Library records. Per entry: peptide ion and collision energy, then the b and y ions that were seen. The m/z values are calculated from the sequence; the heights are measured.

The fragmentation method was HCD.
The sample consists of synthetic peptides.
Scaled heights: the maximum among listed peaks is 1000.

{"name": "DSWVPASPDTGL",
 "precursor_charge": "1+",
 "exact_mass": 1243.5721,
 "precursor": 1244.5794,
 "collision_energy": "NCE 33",
 "ms2": [[189.12, 30, "y2"], [203.07, 10, "b2"], [290.17, 140, "y3"], [389.15, 350, "b3"], [405.20, 30, "y4"], [488.21, 110, "b4"], [502.25, 1000, "y5"], [585.27, 10, "b5"], [589.28, 400, "y6"], [660.32, 10, "y7"], [743.34, 20, "b7"], [757.37, 960, "y8"], [856.44, 70, "y9"]]}

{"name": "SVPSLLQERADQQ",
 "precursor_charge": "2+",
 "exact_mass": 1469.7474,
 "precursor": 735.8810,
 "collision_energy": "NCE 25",
 "ms2": [[147.08, 920, "y1"], [275.14, 480, "y2"], [390.16, 440, "y3"], [461.20, 280, "y4"], [505.79, 440, "b9++"], [541.30, 240, "b10++"], [598.82, 200, "b11++"], [662.85, 240, "b12++"], [1010.56, 760, "b9"], [1081.60, 1000, "b10"], [1196.63, 840, "b11"], [1324.69, 760, "b12"]]}

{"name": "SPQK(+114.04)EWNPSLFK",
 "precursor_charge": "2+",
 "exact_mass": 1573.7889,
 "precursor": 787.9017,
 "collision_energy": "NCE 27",
 "ms2": [[147.11, 220, "y1"], [185.09, 160, "b2"], [294.18, 540, "y2"], [313.15, 80, "b3"], [407.27, 160, "y3"], [494.30, 60, "y4"], [555.29, 400, "b4"], [584.77, 50, "b9++"], [591.35, 930, "y5"], [631.83, 80, "y9++"], [641.31, 90, "b10++"], [684.33, 330, "b5"], [695.86, 380, "y10++"], [705.39, 470, "y6"], [714.85, 40, "b11++"], [744.39, 1000, "y11++"], [870.41, 230, "b6"], [891.47, 590, "y7"], [984.45, 480, "b7"], [1020.51, 880, "y8"], [1081.51, 40, "b8"], [1168.54, 60, "b9"], [1262.65, 500, "y9"], [1281.62, 260, "b10"], [1390.71, 190, "y10"], [1428.69, 110, "b11"]]}

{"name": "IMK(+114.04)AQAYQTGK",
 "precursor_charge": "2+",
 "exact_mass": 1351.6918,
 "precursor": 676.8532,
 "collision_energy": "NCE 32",
 "ms2": [[147.11, 100, "y1"], [204.13, 160, "y2"], [245.13, 70, "b2"], [305.18, 270, "y3"], [398.20, 30, "y7++"], [433.24, 160, "y4"], [487.27, 320, "b3"], [554.79, 290, "y9++"], [558.31, 50, "b4"], [596.30, 260, "y5"], [620.31, 300, "y10++"], [667.34, 350, "y6"], [686.37, 40, "b5"], [795.40, 430, "y7"], [866.44, 1000, "y8"], [920.47, 60, "b7"], [1048.52, 30, "b8"], [1108.57, 510, "y9"], [1239.61, 80, "y10"]]}

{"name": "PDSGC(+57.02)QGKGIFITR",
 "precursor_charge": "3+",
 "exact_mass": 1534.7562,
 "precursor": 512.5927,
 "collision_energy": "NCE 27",
 "ms2": [[175.12, 30, "y1"], [213.09, 150, "b2"], [276.17, 30, "y2"], [300.12, 30, "b3"], [389.25, 50, "y3"], [417.76, 20, "y7++"], [444.19, 40, "b9++"], [446.27, 30, "y8++"], [500.73, 30, "b10++"], [510.30, 20, "y9++"], [517.17, 30, "b5"], [536.32, 200, "y4"], [590.32, 30, "y10++"], [618.83, 110, "y11++"], [645.23, 30, "b6"], [649.40, 40, "y5"], [662.35, 720, "y12++"], [706.42, 290, "y6"], [719.86, 1000, "y13++"], [830.35, 30, "b8"], [834.52, 20, "y7"], [891.54, 50, "y8"], [1019.60, 20, "y9"]]}

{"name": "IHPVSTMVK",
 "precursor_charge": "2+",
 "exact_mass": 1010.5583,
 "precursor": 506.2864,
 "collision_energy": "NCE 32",
 "ms2": [[147.11, 40, "y1"], [246.18, 20, "y2"], [251.15, 740, "b2"], [377.22, 30, "y3"], [381.21, 40, "y7++"], [449.74, 130, "y8++"], [478.27, 30, "y4"], [565.30, 80, "y5"], [664.37, 30, "y6"], [761.42, 1000, "y7"], [766.39, 10, "b7"]]}

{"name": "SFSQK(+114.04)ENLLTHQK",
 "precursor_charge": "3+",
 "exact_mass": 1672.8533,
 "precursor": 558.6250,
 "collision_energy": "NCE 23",
 "ms2": [[147.11, 10, "y1"], [235.11, 160, "b2"], [275.17, 30, "y2"], [370.23, 20, "y6++"], [427.25, 20, "y7++"], [513.28, 80, "y4"], [524.76, 20, "b8++"], [612.84, 60, "y9++"], [626.36, 90, "y5"], [676.87, 40, "y10++"], [700.35, 40, "b11++"], [720.38, 1000, "y11++"], [739.45, 20, "y6"], [793.92, 30, "y12++"], [821.38, 30, "b6"], [853.49, 20, "y7"], [935.42, 30, "b7"]]}

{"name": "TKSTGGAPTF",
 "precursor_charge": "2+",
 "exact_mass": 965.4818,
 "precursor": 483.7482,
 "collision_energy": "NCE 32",
 "ms2": [[166.09, 1000, "y1"], [230.15, 270, "b2"], [267.13, 380, "y2"], [302.16, 30, "b7++"], [317.18, 50, "b3"], [350.68, 50, "b8++"], [364.19, 660, "y3"], [401.21, 40, "b9++"], [418.23, 30, "b4"], [435.22, 40, "y4"], [475.25, 50, "b5"], [532.27, 90, "b6"], [549.27, 30, "y6"], [603.31, 960, "b7"], [700.36, 90, "b8"], [801.41, 240, "b9"], [865.44, 20, "y9"]]}

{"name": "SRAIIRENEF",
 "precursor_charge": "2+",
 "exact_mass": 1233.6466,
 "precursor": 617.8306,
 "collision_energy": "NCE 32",
 "ms2": [[166.09, 316, "y1"], [244.14, 368, "b2"], [315.18, 105, "b3"], [349.23, 263, "b6++"], [413.75, 316, "b7++"], [428.26, 316, "b4"], [470.77, 263, "b8++"], [535.29, 1000, "b9++"], [541.35, 526, "b5"], [574.31, 158, "y9++"], [694.32, 211, "y5"], [807.40, 368, "y6"], [920.48, 316, "y7"], [991.52, 895, "y8"]]}

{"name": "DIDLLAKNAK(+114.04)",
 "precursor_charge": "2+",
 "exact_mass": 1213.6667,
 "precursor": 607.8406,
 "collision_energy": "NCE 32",
 "ms2": [[229.12, 460, "b2"], [261.16, 190, "y1"], [332.19, 130, "y2"], [344.15, 1000, "b3"], [379.73, 20, "y6++"], [385.23, 40, "b7++"], [446.24, 140, "y3"], [457.23, 280, "b4"], [493.79, 30, "y8++"], [570.31, 70, "b5"], [574.33, 260, "y4"], [641.35, 30, "b6"], [645.37, 680, "y5"], [758.45, 520, "y6"], [871.54, 160, "y7"], [883.49, 30, "b8"], [954.53, 60, "b9"], [986.56, 350, "y8"]]}

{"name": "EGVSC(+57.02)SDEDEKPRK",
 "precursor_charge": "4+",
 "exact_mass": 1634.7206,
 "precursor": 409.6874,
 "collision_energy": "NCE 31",
 "ms2": [[147.11, 70, "y1"], [187.07, 100, "b2"], [200.64, 30, "y3++"], [258.15, 50, "y6+++"], [264.68, 50, "y4++"], [286.14, 160, "b3"], [303.21, 30, "y2"], [329.21, 230, "y5++"], [368.52, 20, "y9+++"], [373.17, 90, "b4"], [386.72, 180, "y6++"], [400.27, 710, "y3"], [421.86, 50, "y10+++"], [451.24, 370, "y7++"], [508.75, 650, "y8++"], [528.36, 200, "y4"], [552.27, 1000, "y9++"], [632.29, 80, "y10++"], [657.40, 200, "y5"], [675.80, 70, "y11++"], [772.43, 160, "y6"], [901.47, 60, "y7"]]}

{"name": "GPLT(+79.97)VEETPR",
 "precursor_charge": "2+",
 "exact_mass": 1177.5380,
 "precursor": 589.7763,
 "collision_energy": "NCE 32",
 "ms2": [[155.08, 560, "b2"], [175.12, 100, "y1"], [268.17, 100, "b3"], [272.17, 160, "y2"], [373.22, 160, "y3"], [502.26, 240, "y4"], [561.27, 90, "y9++"], [631.30, 1000, "y5"], [730.37, 520, "y6"]]}